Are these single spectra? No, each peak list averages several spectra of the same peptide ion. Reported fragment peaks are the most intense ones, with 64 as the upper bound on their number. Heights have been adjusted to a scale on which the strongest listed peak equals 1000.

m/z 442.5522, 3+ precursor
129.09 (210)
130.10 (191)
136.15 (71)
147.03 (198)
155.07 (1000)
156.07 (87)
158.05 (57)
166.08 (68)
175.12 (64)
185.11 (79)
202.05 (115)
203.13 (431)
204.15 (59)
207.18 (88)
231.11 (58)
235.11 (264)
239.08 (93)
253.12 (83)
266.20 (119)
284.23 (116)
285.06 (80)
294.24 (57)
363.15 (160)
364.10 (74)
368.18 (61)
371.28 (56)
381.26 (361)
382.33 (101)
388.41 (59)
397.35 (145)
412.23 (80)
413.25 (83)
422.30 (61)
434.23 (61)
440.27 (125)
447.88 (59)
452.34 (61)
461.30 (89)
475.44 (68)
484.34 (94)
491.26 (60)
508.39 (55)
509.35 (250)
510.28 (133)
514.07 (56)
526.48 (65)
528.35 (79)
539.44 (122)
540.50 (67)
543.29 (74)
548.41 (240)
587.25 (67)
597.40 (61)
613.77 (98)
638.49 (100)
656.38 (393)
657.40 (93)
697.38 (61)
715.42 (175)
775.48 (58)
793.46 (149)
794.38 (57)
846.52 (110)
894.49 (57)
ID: VMSNTHFGAPHK (0.99)
Mods: none; Calculated monoisotopic mass: 1324.6346 Da; Share of listed intensity explained: 43%; Order not fixed by the main ion series: S3-N4
Peaks accounted for: y1+ 147.03; y2+ 284.23; y3+ 381.26; y4+ 452.34; y5+ 509.35; y6+ 656.38; y7+ 793.46; y7++ 397.35; y8+ 894.49; y8++ 447.88; y10++ 548.41; y11++ 613.77; b2+ 231.11; y1-H2O+ 129.09; y2-H2O+ 266.20; y3-H2O+ 363.15; y10-H2O++ 539.44; a2+ 203.13; y3+ isotope 382.33; y6+ isotope 657.40; y7+ isotope 794.38

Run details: The sample was obtained from Zea mays. Method used for fragmentation: HCD. Low-resolution MS/MS; allow 0.5 m/z on fragment masses.